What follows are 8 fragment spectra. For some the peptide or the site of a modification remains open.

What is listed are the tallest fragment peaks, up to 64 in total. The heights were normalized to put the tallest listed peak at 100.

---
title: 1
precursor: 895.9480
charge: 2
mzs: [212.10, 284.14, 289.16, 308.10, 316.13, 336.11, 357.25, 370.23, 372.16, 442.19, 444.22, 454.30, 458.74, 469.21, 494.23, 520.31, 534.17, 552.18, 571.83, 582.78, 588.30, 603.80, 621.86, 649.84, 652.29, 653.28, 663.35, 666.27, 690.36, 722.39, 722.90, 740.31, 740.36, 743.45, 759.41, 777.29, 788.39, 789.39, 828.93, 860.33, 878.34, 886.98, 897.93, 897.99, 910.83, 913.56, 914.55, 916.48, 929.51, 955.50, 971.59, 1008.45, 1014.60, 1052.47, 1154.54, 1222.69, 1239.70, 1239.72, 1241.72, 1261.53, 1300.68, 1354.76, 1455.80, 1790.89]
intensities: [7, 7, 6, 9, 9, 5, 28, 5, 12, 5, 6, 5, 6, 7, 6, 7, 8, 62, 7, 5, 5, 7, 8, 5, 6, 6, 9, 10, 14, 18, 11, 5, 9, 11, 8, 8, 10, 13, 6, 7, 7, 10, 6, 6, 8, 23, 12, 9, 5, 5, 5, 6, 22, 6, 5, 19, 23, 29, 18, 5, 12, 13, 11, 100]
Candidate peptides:
1. C[Cysteinyl]ITDPQTGLC[Carbamidomethyl]LLPLK (confidence 85%)
2. another sequence or form (confidence 15%)
Mods: cysteinylation on C1 and carbamidomethylation on C10
Marked peaks:
* 308.10 = a2
* 336.11 = b2
* 357.25 = y3
* 442.19 = int TDPQ
* 534.17 = b4-H2O
* 552.18 = b4
* 571.83 = y10++
* 743.45 = y6
* 777.29 = b6
* 860.33 = b7-H2O
* 878.34 = b7
* 913.56 = y8
* 1014.60 = y9
* 1222.69 = y11-NH3
* 1239.72 = y11
* 1354.76 = y12
* 1455.80 = y13
* 1790.89 = parent

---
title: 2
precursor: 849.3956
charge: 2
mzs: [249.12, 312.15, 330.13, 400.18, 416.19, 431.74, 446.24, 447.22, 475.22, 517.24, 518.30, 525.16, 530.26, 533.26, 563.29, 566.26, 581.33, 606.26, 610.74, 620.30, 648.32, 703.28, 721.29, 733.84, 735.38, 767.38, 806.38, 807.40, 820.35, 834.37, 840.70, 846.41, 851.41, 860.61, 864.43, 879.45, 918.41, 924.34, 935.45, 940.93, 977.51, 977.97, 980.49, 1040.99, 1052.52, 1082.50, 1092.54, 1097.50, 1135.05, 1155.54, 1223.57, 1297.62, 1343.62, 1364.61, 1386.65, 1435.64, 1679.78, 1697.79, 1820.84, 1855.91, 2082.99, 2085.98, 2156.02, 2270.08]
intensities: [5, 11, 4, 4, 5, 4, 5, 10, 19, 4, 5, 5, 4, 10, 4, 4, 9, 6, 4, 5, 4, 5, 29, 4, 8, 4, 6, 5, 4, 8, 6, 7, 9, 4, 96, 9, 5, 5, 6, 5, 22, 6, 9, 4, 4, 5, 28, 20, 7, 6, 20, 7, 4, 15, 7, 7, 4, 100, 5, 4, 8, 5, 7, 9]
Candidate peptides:
1. PVDYMDLPFSSSPSR (confidence 99%)
Mods: none
Cleavage: one end was not made by the enzyme
Marked peaks:
* 312.15 = b3
* 446.24 = y4
* 447.22 = a4
* 475.22 = b4
* 533.26 = y5
* 606.26 = b5
* 620.30 = y6
* 703.28 = b6-H2O
* 721.29 = b6
* 767.38 = y7
* 806.38 = a7
* 834.37 = b7
* 846.41 = y8-H2O
* 864.43 = y8
* 977.51 = y9
* 1092.54 = y10
* 1223.57 = y11
* 1386.65 = y12
* 1697.79 = parent

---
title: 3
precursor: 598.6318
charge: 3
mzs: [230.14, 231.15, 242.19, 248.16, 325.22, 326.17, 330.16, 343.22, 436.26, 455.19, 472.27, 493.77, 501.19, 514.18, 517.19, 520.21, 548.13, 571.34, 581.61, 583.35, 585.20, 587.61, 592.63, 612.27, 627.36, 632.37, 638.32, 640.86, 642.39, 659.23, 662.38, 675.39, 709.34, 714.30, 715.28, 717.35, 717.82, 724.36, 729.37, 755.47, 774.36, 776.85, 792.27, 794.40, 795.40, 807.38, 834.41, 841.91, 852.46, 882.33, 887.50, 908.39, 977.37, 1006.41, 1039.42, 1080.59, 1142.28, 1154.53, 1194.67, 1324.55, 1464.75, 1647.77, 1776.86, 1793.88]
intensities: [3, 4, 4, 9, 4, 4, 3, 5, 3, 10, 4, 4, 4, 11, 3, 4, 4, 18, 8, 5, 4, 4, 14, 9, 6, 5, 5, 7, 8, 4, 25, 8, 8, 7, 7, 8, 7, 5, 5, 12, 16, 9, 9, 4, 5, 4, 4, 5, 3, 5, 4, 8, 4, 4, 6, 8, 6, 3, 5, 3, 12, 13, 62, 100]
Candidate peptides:
1. KITEVALMGHLSC[Trioxidation]DTK (confidence 85%)
2. another sequence or form (confidence 15%)
Mods: trioxidation on C13
Marked peaks:
* 242.19 = b2
* 248.16 = y2
* 472.27 = b4
* 514.18 = y4
* 520.21 = y9++
* 571.34 = b5
* 592.63 = parent-H2O+++
* 612.27 = y11++
* 640.86 = b12++
* 642.39 = b6
* 714.30 = y6
* 717.82 = y13-NH3++
* 755.47 = b7
* 776.85 = y14++
* 908.39 = y8
* 1039.42 = y9
* 1080.59 = b10
* 1647.77 = b15
* 1793.88 = parent

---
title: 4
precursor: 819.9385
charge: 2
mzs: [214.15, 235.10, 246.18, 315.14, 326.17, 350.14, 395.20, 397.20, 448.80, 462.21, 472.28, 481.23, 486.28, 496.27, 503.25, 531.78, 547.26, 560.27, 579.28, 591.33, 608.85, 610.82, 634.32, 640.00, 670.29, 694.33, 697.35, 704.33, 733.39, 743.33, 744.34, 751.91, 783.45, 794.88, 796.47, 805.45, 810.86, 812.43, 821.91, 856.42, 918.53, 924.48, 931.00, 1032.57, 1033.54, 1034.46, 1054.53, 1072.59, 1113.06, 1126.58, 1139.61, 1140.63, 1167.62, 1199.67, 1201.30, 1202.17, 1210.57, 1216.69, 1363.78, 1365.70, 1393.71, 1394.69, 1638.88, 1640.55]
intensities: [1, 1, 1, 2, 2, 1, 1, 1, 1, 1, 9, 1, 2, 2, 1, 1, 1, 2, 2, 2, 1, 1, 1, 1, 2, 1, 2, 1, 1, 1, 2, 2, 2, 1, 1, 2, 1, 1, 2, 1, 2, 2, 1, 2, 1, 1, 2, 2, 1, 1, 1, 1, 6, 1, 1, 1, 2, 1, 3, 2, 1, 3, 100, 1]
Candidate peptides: no confident match

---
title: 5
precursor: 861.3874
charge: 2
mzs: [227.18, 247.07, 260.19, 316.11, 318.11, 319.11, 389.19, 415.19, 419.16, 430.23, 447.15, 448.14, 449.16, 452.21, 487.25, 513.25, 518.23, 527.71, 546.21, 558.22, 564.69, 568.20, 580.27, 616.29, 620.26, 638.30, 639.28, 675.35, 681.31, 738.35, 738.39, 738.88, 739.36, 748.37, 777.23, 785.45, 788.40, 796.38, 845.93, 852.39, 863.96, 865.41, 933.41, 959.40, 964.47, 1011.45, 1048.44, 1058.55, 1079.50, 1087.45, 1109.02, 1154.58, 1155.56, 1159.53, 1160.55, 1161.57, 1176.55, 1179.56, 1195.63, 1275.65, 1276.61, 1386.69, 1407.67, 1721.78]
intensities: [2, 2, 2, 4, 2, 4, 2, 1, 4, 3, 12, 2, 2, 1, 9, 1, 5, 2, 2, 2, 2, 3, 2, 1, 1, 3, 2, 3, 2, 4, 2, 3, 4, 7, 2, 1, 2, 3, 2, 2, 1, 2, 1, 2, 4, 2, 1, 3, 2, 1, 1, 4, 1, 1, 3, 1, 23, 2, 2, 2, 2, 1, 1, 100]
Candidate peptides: no peptide assigned

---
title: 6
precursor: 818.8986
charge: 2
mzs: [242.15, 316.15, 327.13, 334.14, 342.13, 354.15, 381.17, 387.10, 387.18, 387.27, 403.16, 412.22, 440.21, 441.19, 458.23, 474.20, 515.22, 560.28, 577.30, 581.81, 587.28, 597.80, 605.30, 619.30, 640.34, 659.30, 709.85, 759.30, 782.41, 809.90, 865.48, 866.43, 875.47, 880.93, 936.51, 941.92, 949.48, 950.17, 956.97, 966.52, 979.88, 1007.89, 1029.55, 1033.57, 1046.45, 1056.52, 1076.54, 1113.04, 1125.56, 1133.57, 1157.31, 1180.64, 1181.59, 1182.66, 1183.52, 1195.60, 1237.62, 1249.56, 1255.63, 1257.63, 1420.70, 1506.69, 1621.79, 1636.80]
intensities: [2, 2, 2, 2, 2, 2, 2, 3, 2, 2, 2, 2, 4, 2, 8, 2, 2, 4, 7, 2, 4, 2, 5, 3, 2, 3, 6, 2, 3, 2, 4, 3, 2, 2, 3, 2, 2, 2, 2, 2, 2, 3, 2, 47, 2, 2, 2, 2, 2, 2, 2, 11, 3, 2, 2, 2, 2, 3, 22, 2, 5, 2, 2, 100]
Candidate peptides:
1. AFYPEEISSMVLTK, carrying a sodium ion in place of a proton (+21.982 Da) at an undetermined site (confidence 40%)
2. another sequence or form (confidence 60%)
Marked peaks:
* 619.30 = y11-H2O++
* 709.85 = y12++
* 759.30 = b6
* 809.90 = parent-H2O++
* 1046.45 = b9
* 1237.62 = y11-H2O
* 1255.63 = y11
* 1636.80 = parent

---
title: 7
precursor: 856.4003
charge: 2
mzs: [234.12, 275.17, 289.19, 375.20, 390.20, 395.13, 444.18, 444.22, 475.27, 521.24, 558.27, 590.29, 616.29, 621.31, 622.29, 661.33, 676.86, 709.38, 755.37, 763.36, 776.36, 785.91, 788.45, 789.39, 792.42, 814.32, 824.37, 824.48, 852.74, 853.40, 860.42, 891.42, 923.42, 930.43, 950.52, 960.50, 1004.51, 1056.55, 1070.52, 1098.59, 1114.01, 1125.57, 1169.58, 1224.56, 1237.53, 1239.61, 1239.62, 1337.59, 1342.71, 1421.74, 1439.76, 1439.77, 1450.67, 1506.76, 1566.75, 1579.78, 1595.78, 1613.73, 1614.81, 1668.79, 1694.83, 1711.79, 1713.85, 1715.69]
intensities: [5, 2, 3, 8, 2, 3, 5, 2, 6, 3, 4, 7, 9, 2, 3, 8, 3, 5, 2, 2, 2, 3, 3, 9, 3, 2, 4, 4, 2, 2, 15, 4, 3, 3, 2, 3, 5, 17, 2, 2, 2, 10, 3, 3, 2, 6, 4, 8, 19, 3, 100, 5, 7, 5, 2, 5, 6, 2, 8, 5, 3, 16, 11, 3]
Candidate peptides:
1. NFINS[Phospho]PVAQADWAAK (confidence 90%)
Mods: phosphorylation on S5
Marked peaks:
* 234.12 = a2
* 289.19 = y3
* 375.20 = b3
* 395.13 = int INS[Phospho]
* 475.27 = y4
* 558.27 = b5-H3PO4
* 590.29 = y5
* 661.33 = y6
* 676.86 = y13-H3PO4++
* 789.39 = y7
* 860.42 = y8
* 1056.55 = y10
* 1125.57 = y11-H3PO4
* 1237.53 = b11
* 1239.61 = y12-H3PO4
* 1337.59 = y12
* 1450.67 = y13
* 1711.79 = parent

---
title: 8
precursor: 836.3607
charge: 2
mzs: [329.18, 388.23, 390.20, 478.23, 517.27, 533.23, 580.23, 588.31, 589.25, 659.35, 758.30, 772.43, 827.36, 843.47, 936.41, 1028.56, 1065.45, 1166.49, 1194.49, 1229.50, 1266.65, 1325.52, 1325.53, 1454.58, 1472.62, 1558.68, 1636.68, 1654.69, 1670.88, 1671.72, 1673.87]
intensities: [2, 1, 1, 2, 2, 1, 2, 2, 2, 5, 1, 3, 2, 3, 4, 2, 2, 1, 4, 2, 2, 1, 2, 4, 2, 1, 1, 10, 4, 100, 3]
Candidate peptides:
1. NSLQDQLDEEMEAK with a sodium ion in place of a proton (+21.982 Da) (unlocalised) (confidence 40%)
2. another sequence or form (confidence 60%)
Marked peaks:
* 329.18 = y3-H2O
* 478.23 = y4
* 758.30 = y6
* 827.36 = parent-H2O++
* 1065.45 = b9
* 1194.49 = b10
* 1229.50 = y10
* 1325.53 = b11
* 1454.58 = b12
* 1671.72 = parent

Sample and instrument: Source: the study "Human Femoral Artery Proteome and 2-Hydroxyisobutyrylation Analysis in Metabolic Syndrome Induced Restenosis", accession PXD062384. Sample from Homo sapiens. The study examines how metabolic syndrome relates to restenosis after stenting in peripheral arterial disease, profiling the proteome and lysine 2-hydroxyisobutyrylation (Khib) in human femoral artery tissue. Whole-proteome and Khib-modified peptide analyses were performed on restenotic vessels from patients with and without metabolic syndrome. Tissue ground in liquid nitrogen, lysed in Triton X-100 buffer with protease inhibitors, acetone precipitated, trypsin digested, reduced and alkylated, desalted on Strata X SPE; Khib peptide enrichment for the modification analysis; timsTOF Pro LC-MS/MS. The digesting enzyme was trypsin. Tandem mass spectra were obtained on timsTOF Pro. The software merged each recognised isotope cluster into one peak at charge 1.